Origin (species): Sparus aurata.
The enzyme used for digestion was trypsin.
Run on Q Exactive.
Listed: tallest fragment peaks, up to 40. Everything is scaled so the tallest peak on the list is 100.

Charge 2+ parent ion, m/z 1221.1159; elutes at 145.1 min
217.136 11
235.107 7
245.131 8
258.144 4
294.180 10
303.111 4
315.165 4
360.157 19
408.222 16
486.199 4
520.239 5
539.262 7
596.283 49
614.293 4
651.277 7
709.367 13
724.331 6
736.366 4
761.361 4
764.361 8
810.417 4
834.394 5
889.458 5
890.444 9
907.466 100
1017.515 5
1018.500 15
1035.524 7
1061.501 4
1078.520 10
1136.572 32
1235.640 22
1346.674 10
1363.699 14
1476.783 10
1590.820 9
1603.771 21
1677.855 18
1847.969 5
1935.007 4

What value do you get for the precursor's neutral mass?
From (m/z − 1.00728) × 2 we get 2440.217 Da.

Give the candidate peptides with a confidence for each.
MLDFSGLSNLQVTQPTIGMNFK
Confidence: 99%
Other contenders: n/a

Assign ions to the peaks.
a2+ = 217.14 | int. FS = 235.11 | b2+ = 245.13 | int. SGL = 258.14 | y2+ = 294.18 | int. GMN = 303.11 | int. LSN = 315.17 | b3+ = 360.16 | y3+ = 408.22 | y4+ = 539.26 | y5+ = 596.28 | int. PTIGMN = 614.29 | b6+ = 651.28 | y6+ = 709.37 | a7+ = 736.37 | b7+ = 764.36 | y7+ = 810.42 | y8-H2O+ = 889.46 | y8-NH3+ = 890.44 | y8+ = 907.47 | y9-H2O+ = 1017.52 | y9-NH3+ = 1018.50 | y9+ = 1035.52 | b10-NH3+ = 1061.50 | b10+ = 1078.52 | y10+ = 1136.57 | y11+ = 1235.64 | y12-NH3+ = 1346.67 | y12+ = 1363.70 | y13+ = 1476.78 | y14+ = 1590.82 | y15+ = 1677.86 | y17+ = 1847.97 | y18+ = 1935.01

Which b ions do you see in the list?
b2, b3, b6, b7 and b10.

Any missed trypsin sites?
Count: 0.

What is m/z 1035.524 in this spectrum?
m/z 1035.524 is labelled y9+, which refers to the last 9 residues (QPTIGMNFK), charge 1+.

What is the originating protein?
Small ribosomal subunit protein eS17 (LOC115579804, A0A671U8A4), residues 109 to 130.